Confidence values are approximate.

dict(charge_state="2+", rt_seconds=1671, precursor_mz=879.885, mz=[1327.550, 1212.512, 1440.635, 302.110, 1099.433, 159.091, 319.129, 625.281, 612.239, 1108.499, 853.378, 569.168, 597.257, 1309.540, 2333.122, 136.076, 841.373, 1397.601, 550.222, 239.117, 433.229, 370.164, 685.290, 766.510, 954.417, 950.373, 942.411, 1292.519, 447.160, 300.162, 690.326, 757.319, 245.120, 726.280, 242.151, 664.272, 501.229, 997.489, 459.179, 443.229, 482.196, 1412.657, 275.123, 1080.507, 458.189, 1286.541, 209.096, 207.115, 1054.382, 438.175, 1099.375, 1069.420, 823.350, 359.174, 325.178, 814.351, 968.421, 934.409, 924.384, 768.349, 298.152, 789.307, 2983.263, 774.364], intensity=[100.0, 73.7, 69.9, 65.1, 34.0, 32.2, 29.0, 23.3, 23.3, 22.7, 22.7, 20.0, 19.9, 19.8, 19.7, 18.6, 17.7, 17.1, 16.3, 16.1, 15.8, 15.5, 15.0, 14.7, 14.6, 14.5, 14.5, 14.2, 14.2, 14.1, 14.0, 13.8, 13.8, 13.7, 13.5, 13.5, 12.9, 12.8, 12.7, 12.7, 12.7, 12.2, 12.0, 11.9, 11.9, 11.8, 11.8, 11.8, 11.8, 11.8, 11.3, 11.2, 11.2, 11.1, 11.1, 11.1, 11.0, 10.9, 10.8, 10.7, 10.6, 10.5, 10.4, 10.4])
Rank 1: LDPFNEHTDEELWN [0.90]
PTMs: none; Chemical formula: C78H107N19O28; Calculated mass: 1757.7533 Da; Intensity explained: 33%; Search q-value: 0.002; Neutral mass: 1757.755 Da
Peak assignments:
159.091: Imm-W
302.110: y2-NH3+
359.174: PFN internal
664.272: b11++
757.319: y12-NH3++
814.351: y13-H2O++
823.350: y13++
853.378: b7+
954.417: b8+
1286.541: y10+
1309.540: b11-H2O+
1327.550: b11+
1440.635: b12+

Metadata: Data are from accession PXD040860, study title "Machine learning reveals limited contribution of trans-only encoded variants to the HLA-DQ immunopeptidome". In terms of species, the sample is from Homo sapiens. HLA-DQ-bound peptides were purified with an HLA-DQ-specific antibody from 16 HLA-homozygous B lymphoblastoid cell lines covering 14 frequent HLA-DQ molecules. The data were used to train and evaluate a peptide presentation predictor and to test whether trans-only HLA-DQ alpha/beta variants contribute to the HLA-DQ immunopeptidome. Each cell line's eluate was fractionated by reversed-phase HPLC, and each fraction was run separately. Recorded for this sample: run type: fraction series; strain: IHW09093; material: HLA-homozygous B lymphoblastoid cells; medium: RPMI with 15% fetal bovine serum and sodium pyruvate; extract: HLA-DQ-bound peptides (SPVL3 antibody affinity eluate); fraction: RP-HPLC fraction 23. Protease: none. Acquired on TripleTOF 5600.